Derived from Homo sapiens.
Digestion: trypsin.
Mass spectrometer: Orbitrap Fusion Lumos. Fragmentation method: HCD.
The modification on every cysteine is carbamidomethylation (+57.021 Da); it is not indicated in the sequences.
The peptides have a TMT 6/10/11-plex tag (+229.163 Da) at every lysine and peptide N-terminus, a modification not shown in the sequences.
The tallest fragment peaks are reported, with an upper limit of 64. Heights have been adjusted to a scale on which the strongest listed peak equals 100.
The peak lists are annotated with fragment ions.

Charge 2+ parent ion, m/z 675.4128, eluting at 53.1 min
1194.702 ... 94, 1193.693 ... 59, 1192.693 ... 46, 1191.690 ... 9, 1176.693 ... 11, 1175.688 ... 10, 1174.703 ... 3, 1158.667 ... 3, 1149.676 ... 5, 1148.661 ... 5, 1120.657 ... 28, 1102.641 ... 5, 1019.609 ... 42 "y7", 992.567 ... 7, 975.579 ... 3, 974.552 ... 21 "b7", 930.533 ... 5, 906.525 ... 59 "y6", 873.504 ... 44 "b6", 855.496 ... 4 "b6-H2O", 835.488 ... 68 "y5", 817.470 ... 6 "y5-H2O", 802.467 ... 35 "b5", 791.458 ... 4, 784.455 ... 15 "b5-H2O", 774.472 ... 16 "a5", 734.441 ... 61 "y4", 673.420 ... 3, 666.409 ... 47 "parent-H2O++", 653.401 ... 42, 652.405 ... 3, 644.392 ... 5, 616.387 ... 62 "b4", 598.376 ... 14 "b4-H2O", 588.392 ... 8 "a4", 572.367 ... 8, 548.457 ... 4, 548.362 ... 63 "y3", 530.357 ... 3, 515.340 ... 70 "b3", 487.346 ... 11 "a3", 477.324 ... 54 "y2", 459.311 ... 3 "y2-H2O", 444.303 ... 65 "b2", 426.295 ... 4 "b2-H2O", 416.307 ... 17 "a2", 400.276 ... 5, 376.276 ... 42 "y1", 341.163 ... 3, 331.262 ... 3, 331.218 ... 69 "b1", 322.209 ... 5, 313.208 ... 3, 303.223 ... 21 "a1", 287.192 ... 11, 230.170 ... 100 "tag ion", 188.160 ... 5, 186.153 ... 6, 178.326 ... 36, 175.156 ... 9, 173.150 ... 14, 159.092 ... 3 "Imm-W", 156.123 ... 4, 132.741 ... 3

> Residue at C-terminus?
Lysine, i.e. K.

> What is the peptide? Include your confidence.
TLATWATK (high)

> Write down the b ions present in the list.
b1, b2, b3, b4, b5, b6 and b7.

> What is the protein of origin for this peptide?
Importin subunit beta-1 (KPNB1, Q14974), residues 860 to 867.

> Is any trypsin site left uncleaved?
There are none.

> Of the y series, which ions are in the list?
y1, y2, y3, y4, y5, y6 and y7.